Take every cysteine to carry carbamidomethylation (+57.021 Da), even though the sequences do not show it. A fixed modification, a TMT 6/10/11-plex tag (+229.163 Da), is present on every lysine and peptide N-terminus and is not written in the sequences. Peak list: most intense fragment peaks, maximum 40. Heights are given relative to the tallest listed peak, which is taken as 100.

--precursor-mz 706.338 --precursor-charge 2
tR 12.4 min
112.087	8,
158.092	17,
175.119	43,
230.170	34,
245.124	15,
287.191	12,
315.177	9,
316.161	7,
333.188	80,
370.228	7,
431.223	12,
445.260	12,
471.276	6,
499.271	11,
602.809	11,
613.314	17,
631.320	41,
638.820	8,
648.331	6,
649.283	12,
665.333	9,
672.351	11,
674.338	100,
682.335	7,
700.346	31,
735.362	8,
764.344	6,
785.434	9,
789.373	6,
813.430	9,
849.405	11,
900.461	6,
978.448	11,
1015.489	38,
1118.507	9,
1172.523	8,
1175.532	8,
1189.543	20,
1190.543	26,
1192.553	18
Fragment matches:
175.119,y1 +R
333.188,y3 +AS
648.331,y6 +ISD
735.362,y7 +S
849.405,y8 +N
978.448,y9 +E
287.191,b1 +G
764.344,b5
158.092,y1-NH3
245.124,y2-NH3
315.177,y3-H2O
316.161,y3-NH3
370.228,b2-CH4SO
499.271,b3-CH4SO
613.314,b4-CH4SO
700.346,b5-CH4SO
813.430,b6-CH4SO
900.461,b7-CH4SO
1015.489,b8-CH4SO
674.338,prec-CH4SO 2+
112.087,R-NH3 immonium
230.170,tag ion
Best match: GM[+15.9949]ENSISDASR (99%)
Modifications: oxidation on M2
Share of listed intensity explained: 68%
Cleavages seen: 7 of 10
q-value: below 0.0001
Protein's organism: Homo sapiens
Neutral mass: 1410.661 Da
Order not shown by the fragments: I6-D8, A9-S10

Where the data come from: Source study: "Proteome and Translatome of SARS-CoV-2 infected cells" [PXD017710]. The sample originates from Homo sapiens. The sample: run type: fraction series; material: cells; fraction: 2. Proteins were subjected to digestion with trypsin. Mass spectrometer: Q Exactive HF. Fragmentation method: HCD.